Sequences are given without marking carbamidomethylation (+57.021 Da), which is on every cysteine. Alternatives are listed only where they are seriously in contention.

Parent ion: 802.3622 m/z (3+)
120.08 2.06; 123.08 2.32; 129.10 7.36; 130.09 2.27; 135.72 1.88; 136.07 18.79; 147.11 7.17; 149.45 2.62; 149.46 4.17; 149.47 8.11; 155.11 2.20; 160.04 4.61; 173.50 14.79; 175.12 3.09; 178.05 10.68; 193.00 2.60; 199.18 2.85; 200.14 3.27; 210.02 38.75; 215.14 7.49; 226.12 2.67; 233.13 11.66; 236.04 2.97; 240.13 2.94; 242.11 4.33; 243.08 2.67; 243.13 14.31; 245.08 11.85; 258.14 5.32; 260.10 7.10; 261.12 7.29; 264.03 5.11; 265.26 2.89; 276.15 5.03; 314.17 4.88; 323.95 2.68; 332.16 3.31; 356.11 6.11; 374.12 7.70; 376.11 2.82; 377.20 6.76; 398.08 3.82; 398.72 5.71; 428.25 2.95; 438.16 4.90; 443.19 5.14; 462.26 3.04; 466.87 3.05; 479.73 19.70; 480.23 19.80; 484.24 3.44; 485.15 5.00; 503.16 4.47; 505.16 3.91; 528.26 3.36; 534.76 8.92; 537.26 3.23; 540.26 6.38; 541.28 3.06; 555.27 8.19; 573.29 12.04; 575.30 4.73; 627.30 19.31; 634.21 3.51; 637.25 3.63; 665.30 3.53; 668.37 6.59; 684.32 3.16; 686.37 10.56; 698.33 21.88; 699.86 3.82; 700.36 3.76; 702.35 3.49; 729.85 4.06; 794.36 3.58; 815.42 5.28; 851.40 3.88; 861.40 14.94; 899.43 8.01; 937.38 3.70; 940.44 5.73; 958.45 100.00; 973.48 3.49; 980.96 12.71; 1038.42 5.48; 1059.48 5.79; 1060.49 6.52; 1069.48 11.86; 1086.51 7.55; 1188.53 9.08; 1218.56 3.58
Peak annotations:
129.10,y1-H2O
130.09,y1-NH3
136.07,Imm-Y
147.11,y1
215.14,a2
233.13,int(PY-CO)
243.13,b2
245.08,int(ED)
258.14,y2-H2O
260.10,int(MQ)
261.12,int(PY)
276.15,y2
314.17,b3
332.16,int(PYA)
356.11,int(EED-H2O)
374.12,int(EED)
376.11,int(DEM)
377.20,y3
479.73,y8++
480.23,y8++ iso1
484.24,b5-H2O
503.16,int(EEDE)
505.16,int(EDEM)
534.76,y9-H2O++
540.26,y4
555.27,b6-H2O
573.29,b6
627.30,y5
668.37,b7-H2O
686.37,b7
698.33,y6
815.42,b8
861.40,y7
940.44,y8-H2O
958.45,y8
1059.48,b10
1060.49,b10 iso1
1069.48,y9-NH3
1086.51,y9
1188.53,b11
Best match: LEATSAIEEDEMQPYASYTEK
Confidence in the match: firm
PTMs: none
Chemical formula: C103H157N23O41S
Bond coverage: 16 of 20
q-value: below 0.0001
Protein match: Cell surface glycoprotein CD200 receptor 1 (Cd200r1, Q9ES57)
Position in protein: 272-292
Observed mass: 2404.065 Da
Residues whose order the peaks leave open: L1-E2, T4-A6, E9-D10

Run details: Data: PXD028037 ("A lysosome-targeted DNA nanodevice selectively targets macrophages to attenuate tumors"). Derived from Mus musculus. Proteins were cut into peptides with trypsin. MS/MS on Orbitrap Fusion Lumos, fragmentation by HCD.